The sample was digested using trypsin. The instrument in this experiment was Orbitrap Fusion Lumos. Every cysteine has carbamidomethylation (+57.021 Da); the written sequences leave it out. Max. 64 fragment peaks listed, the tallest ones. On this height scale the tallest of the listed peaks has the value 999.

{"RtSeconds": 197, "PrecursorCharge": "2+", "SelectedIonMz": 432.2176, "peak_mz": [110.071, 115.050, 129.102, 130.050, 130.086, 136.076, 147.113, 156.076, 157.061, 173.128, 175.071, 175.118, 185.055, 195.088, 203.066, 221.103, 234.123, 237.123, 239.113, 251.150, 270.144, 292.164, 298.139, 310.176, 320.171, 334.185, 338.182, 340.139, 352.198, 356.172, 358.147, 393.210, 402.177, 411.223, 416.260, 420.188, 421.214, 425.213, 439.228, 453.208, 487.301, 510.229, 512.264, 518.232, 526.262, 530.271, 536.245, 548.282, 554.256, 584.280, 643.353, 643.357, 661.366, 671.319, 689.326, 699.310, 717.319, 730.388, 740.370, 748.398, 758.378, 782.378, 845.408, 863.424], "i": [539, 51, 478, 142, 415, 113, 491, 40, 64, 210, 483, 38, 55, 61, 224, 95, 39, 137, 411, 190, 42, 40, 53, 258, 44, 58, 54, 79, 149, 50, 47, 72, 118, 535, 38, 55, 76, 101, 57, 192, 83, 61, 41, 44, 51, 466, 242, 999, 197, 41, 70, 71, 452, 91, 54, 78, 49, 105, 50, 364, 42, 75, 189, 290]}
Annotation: 147.113 y1 +K | 310.176 y2 +Y | 411.223 y3 +T | 548.282 y4 +H | 661.366 y5 +L | 748.398 y6 +S | 203.066 b2 +DS | 453.208 b4 +LH | 554.256 b5 +T | 717.319 b6 +Y | 129.102 y1-H2O | 130.086 y1-NH3 | 292.164 y2-H2O | 393.210 y3-H2O | 530.271 y4-H2O | 643.357 y5-H2O | 730.388 y6-H2O | 185.055 b2-H2O | 298.139 b3-H2O | 536.245 b5-H2O | 699.310 b6-H2O | 175.071 a2 | 425.213 a4 | 526.262 a5 | 689.326 a6 | 863.424 precursor | 221.103 int HT-H2O | 239.113 int HT | 251.150 int LH | 320.171 int SLH-H2O | 334.185 int LHT-H2O | 338.182 int SLH | 352.198 int LHT | 402.177 int HTY | 439.228 int SLHT | 110.071 immonium H | 136.076 immonium Y
First choice: DSLHTYK
Confidence in the match: very high, 99%
Modifications: none
Precursor error: +2.5 ppm
Cleavages seen: 6 of 6
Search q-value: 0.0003
Observed mass: 862.421 Da
Residues the ladder does not order: none